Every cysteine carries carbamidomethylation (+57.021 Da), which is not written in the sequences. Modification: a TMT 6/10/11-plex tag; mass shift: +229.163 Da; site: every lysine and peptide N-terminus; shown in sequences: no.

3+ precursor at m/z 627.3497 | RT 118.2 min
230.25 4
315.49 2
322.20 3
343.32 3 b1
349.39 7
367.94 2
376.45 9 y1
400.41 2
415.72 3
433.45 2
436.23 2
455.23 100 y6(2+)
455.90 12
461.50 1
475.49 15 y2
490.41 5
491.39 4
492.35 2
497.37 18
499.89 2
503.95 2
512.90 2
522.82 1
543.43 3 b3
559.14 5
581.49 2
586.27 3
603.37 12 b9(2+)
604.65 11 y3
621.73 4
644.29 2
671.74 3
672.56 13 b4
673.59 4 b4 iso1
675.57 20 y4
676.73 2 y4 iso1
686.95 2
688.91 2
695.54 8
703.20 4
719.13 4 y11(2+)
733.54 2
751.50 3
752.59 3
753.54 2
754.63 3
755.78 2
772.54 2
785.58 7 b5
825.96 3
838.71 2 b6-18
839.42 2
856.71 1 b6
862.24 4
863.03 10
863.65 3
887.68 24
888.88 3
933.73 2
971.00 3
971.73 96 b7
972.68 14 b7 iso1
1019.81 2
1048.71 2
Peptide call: LTVELADPDAEVK + a sodium ion in place of a proton (+21.982 Da) (site open) (90%)
Protein match: Myosin-binding protein C, cardiac-type (Mybpc3, O70468)
Residues: 379-391
Organism: Mus musculus
Neutral mass: 1879.027 Da

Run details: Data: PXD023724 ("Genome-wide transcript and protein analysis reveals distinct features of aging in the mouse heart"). The sample originates from Mus musculus. Recorded for this sample: strain: Diversity Outbred; material: heart; mixed in run: 10 mice of ages 6, 12 and 18 months, both sexes. The peptides come from proteins digested with trypsin. Peptides were fragmented with CID and the spectra were recorded on Orbitrap Fusion. Fragment masses are of low resolution, good to about 0.5 m/z.